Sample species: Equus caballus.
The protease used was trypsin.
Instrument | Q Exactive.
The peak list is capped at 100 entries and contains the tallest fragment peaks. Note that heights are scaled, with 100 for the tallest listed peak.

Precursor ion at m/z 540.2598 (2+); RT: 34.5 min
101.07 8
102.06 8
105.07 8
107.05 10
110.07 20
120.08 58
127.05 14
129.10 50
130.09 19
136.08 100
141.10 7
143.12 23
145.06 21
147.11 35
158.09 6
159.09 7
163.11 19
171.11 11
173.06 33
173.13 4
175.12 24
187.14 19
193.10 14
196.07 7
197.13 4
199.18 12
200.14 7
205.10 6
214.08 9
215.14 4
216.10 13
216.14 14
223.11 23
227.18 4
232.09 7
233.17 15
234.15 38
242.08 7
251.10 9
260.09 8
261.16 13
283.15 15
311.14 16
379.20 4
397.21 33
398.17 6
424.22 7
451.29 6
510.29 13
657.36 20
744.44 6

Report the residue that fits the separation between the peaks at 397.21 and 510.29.
The two peaks differ by 113.08; this matches leucine or isoleucine (L/I), residue mass 113.08.

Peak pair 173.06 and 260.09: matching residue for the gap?
gap=87.03; residue=serine (S); residue mass=87.03

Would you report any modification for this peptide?
Modifications to report: none.

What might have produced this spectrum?
DGSYFLYSK
Est. probability: 90%
Next best: DGSYFIYSK (10%)
These differ only by I and L, which have the same mass.

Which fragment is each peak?
136.08: Y immonium; 120.08: F immonium; 129.10: y1-H2O; 234.15: y2; 147.11: y1; 173.06: b2; 397.21: y3; 223.11: int(SY-CO); 145.06: a2; 657.36: y5; 130.09: y1-NH3; 311.14: int(YF); 283.15: int(YF-CO); 233.17: int(FL-CO); 216.14: y2-H2O; 510.29: y4; 261.16: int(FL); 251.10: int(SY); 260.09: b3; 232.09: a3; 242.08: b3-H2O; 424.22: int(YFL); 398.17: int(SYF); 379.20: y3-H2O

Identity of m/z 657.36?
The ion observed at m/z 657.36 is y5. It represents the last 5 residues (FLYSK), charge 1+.

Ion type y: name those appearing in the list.
y1, y2, y3, y4 and y5.

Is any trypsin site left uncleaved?
None.

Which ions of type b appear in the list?
b2 and b3.